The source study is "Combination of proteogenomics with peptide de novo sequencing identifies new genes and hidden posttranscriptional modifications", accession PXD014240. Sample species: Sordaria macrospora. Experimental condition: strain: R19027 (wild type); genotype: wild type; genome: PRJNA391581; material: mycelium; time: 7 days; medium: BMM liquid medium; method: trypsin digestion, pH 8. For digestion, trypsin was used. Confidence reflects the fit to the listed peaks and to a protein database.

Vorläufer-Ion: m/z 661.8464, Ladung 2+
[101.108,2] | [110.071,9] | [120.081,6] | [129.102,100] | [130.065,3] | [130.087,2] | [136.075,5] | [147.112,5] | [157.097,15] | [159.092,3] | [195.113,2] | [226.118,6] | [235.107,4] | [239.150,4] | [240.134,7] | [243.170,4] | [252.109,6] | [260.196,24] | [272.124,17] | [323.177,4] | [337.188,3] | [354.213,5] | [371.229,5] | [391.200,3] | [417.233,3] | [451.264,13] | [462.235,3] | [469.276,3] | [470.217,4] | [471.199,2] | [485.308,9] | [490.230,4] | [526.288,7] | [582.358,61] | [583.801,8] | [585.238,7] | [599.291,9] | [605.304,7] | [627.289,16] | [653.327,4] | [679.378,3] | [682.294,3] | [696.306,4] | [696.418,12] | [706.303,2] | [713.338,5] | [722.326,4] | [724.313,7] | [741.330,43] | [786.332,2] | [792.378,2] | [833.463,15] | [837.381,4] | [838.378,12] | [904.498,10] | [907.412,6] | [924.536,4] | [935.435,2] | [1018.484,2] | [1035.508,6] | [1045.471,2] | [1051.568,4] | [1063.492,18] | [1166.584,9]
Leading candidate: GVDFAHNPPQKL (very high, 99%)
Precursor error: +0.3 ppm
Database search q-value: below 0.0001
From protein: Malate dehydrogenase (SMACR_07106, A0A8S8ZPP0)
Protein positions: 320-331
Species: Sordaria macrospora
Measured neutral mass: 1321.678 Da
Residues whose order the peaks leave open: G1-V2, K11-L12
Fragment assignments: 129.10 a2; 582.36 y5; 741.33 b7; 260.20 y2; 1063.49 b10; 272.12 b3; 627.29 b6; 833.46 y7; 157.10 b2; 451.26 PPQK internal; 838.38 b8; 904.50 y8; 485.31 y4; 110.07 imm. H; 599.29 a6; 1166.58 y10; 583.80 y10^2+; 526.29 y9^2+; 120.08 imm. F; 252.11 HN internal; 226.12 PQ internal; 354.21 PQK internal; 713.34 a7; 371.23 y3-NH3; 1051.57 y9; 243.17 y2-NH3; 470.22 FAHN internal; 653.33 precursor-NH3^2+; 490.23 b5; 417.23 y7^2+; 679.38 y6-NH3; 462.24 a5; 195.11 PP internal; 935.44 b9; 471.20 DFAH internal; 101.11 imm. K